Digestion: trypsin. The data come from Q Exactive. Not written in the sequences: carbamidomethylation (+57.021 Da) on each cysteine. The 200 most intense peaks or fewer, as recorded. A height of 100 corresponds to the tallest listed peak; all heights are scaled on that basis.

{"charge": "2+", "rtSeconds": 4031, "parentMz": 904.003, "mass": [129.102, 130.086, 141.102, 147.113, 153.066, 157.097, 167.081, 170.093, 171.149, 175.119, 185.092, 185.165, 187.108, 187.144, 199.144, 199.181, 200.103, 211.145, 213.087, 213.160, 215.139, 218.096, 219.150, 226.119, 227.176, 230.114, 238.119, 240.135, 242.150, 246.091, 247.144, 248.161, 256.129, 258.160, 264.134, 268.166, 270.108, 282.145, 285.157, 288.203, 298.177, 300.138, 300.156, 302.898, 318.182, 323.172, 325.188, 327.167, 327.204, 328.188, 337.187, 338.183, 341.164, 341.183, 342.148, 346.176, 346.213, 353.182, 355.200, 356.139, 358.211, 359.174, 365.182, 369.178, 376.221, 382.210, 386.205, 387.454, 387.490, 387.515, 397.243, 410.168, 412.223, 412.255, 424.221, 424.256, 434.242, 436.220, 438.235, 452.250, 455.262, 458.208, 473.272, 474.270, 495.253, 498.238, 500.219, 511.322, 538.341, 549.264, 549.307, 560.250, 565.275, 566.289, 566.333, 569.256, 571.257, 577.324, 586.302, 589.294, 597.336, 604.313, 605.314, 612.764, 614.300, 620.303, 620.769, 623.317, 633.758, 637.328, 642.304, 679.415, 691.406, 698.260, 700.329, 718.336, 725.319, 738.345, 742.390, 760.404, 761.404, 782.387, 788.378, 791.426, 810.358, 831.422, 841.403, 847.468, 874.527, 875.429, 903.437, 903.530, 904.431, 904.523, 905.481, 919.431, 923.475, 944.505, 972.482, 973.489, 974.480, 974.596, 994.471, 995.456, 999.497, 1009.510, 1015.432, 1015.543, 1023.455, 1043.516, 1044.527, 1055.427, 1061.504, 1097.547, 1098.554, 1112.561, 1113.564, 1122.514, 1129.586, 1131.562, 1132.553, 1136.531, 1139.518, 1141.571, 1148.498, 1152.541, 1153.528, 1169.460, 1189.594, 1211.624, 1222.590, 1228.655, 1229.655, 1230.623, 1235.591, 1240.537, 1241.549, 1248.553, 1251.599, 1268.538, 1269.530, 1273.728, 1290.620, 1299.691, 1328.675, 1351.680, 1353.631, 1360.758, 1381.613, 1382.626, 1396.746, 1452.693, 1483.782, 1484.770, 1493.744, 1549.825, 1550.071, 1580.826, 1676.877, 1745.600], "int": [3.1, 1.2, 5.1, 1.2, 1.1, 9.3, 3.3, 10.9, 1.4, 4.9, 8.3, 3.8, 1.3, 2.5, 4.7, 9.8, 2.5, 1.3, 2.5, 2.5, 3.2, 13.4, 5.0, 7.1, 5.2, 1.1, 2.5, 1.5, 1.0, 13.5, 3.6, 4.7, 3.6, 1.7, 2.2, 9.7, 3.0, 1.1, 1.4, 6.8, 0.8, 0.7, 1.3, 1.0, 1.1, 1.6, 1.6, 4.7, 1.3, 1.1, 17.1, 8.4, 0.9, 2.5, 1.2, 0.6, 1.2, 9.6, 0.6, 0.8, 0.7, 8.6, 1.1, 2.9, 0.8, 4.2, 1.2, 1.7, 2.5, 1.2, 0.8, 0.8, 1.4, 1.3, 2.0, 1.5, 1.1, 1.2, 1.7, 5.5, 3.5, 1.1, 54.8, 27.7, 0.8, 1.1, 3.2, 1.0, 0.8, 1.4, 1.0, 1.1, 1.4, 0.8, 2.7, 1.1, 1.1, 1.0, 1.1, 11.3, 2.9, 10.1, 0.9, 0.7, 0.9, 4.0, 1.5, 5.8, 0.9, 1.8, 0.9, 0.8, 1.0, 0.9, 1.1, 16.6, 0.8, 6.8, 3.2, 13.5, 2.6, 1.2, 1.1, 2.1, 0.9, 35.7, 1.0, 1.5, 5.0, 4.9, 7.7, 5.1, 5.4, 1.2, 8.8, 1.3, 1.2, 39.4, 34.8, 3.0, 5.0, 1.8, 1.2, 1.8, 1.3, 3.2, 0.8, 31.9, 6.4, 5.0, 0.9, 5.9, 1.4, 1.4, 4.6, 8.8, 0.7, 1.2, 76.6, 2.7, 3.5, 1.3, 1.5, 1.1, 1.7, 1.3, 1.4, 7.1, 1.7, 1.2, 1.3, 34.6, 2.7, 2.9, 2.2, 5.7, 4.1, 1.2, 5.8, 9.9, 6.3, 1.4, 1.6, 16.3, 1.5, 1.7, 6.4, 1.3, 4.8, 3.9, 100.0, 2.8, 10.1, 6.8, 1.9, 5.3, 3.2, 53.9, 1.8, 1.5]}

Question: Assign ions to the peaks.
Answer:
175.119  y1
288.203  y2
589.294  y5
718.336  y6
831.422  y7
944.505  y8
1015.543  y9
1129.586  y10
1228.655  y11
1299.691  y12
1396.746  y13
1483.782  y14
742.390  y14(2+)
1580.826  y15
847.468  y16(2+)
227.176  b2
700.329  y6-H2O
1112.561  y10-NH3
1211.624  y11-NH3
1676.877  y16-NH3
199.181  a2
157.097  PS-CO internal
167.081  PS-H2O internal
185.092  PS internal
211.145  LP internal
238.119  SPA-H2O internal
256.129  SPA internal
264.134  PSP-H2O internal
268.166  PAV internal
282.145  PSP internal
285.157  AVN internal
298.177  LPS internal
300.156  GEL internal
353.182  PSPA internal
355.200  SPAV internal
382.210  PAVN internal
412.255  NALL internal
452.250  PSPAV internal
566.289  PSPAVN internal
566.333  PAVNAL internal
1113.564  y10-NH3 isotope
1229.655  y11 isotope

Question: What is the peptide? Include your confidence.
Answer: ILPSPAVNALLEN[+0.9840]GELR
Assignment confidence: 95%

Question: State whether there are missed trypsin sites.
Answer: None were missed.

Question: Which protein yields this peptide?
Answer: Uncharacterized protein (FUT82_07795, A0A0B7GPS7, Treponema phagedenis), residues 37 to 53.